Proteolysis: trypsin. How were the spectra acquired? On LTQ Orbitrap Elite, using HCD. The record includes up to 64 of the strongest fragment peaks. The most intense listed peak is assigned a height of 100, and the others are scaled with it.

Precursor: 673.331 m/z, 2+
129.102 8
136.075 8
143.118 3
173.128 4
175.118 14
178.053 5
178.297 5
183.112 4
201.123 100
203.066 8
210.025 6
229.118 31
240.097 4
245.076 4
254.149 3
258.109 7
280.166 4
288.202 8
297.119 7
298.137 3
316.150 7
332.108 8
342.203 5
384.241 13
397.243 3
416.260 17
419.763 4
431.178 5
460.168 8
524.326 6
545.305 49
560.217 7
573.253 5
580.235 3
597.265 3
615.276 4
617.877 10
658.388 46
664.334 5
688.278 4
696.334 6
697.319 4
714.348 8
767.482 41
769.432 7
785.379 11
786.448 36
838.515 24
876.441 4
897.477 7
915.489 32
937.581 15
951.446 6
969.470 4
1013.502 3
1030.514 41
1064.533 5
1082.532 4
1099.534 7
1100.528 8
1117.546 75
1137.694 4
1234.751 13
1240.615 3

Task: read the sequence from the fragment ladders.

The neutral mass of the precursor (m/z 673.331, 2+) is 1344.647 Da.

The y ions, taken from the C-terminus, build up from water plus a proton (19.018):
y1 175.118: +156.100 = R
y2 288.202: +113.084 = L/I
y3 416.260: +128.058 = Q
y4 545.305: +129.045 = E
y5 658.388: +113.083 = L/I
y6 786.448: +128.060 = Q
y7 915.489: +129.041 = E
y8 1030.514: +115.025 = D
y9 1117.546: +87.032 = S
Remainder from the last y ion to MH+: 228.11 = tentatively D + L/I, or E + V, or M + P, order unknown

From a start of one proton (1.007), the b ions read from the N-terminal end:
b2 229.118: +228.111 = tentatively D + L/I, or E + V, or M + P, order unknown
b3 316.150: +87.032 = S
b4 431.178: +115.028 = D
b5 560.217: +129.039 = E
b6 688.278: +128.061 = Q

Combined: [228.111]SDEQLEQLR. These steps give only the mass of each gap. Leu and Ile weigh the same, so both are written L.

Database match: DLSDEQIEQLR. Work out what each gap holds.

DL weighs 228.111, for the gap of 228.111.
Total: 1344.652 Da calculated, 1344.647 Da from the precursor.

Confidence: firm, 99%
Peak identities:
175.118 → y1
201.123 → a2
203.066 → SD internal
229.118 → b2
240.097 → EQ-H2O internal
245.076 → DE internal
258.109 → EQ internal
288.202 → y2
298.137 → b3-H2O
316.150 → b3
332.108 → SDE internal
416.260 → y3
431.178 → b4
460.168 → SDEQ internal
545.305 → y4
560.217 → b5
658.388 → y5
688.278 → b6
786.448 → y6
897.477 → y7-H2O
915.489 → y7
1030.514 → y8
1099.534 → y9-H2O
1100.528 → y9-NH3
1117.546 → y9
Probably mixed in: QGQETAVAPSLVAPALNKPK/3 at m/z 673.71, with b6 615.276, b8 785.379, y8 838.515, y9 937.581, y11 1137.694, y12 1234.751